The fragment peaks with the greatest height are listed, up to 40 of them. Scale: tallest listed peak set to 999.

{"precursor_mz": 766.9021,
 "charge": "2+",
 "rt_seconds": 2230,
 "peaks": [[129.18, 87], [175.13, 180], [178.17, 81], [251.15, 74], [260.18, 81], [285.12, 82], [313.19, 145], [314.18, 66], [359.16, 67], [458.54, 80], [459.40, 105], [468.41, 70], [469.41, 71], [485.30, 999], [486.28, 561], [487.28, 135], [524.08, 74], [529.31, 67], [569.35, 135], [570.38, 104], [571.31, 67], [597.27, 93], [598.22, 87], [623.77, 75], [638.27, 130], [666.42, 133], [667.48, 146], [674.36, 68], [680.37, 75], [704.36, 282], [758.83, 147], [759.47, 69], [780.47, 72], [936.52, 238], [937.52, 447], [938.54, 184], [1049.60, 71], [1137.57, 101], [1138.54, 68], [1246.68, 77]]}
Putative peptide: WTAEEHLHAVALR
Reliability: 90%
Close rivals: n/a
Precursor error: +0.1 ppm | Share of listed intensity explained: 13% | Bond coverage: 4 of 12 | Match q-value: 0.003 | Precursor neutral mass: 1531.790 Da
Peak assignments: 175.13 = y1; 260.18 = a2; 458.54 = y4 or y8^2+; 529.31 = y5; 666.42 = y6; 674.36 = y12^2+; 758.83 = prec-17^2+

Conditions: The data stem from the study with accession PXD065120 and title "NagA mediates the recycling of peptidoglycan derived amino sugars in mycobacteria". Sample from Mycolicibacterium smegmatis. Whole-cell proteomics of Mycobacterium smegmatis wild type and a nagA deletion mutant grown in 7H9 medium to mid-exponential phase. The study asks how loss of the GlcNAc-6-P deacetylase NagA changes cell wall related protein abundance. Sample details: material: whole cells; medium: Middlebrook 7H9; time: mid-exponential phase (OD600 0.8); genotype: wild type. Digest: trypsin. The spectra were recorded on Orbitrap Fusion. Low-resolution MS/MS; allow 0.5 m/z on fragment masses.